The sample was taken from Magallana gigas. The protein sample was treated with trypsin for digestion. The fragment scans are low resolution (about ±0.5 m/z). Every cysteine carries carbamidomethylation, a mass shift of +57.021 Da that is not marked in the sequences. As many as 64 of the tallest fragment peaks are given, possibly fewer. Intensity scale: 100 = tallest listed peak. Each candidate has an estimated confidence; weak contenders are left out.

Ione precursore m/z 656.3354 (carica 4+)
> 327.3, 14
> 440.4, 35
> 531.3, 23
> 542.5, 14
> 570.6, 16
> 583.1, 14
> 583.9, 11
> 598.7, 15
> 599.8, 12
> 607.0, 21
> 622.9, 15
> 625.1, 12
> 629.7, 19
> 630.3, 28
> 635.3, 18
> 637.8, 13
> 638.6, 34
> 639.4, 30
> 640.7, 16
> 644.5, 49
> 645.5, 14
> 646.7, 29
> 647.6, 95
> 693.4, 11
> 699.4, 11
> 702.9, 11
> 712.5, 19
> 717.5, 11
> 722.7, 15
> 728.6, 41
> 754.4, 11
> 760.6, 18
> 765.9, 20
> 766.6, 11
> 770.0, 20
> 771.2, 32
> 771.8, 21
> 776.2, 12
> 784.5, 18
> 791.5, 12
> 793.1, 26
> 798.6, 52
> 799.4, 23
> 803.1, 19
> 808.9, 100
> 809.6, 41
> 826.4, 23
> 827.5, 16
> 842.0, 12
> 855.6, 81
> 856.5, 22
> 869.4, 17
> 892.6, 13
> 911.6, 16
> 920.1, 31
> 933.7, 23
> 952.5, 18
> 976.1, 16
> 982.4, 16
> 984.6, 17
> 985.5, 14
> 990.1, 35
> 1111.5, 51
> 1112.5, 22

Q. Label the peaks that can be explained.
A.
531.3: y5
644.5: y6 +L
712.5: y13^2
770.0: y14^2 +D
798.6: y15^2 +G
855.6: y16^2 +N
920.1: y17^2 +E
984.6: y18^2 +E
728.6: y20^3 +SQ
327.3: b3 +KVV
440.4: b4 +I
784.5: b7 +SQE
771.8: b14^2
933.7: b17^2 +HDA
990.1: b18^2 +L
645.5: y6+i

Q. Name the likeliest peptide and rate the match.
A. KVVISQEENGDDIDHDALLAEAIK - 0.99

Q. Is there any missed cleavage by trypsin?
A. 1, on the C-terminal side of K1.

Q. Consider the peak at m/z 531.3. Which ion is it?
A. The peak at m/z 531.3 comes from y5, that is, the last 5 residues (AEAIK), charge 1+.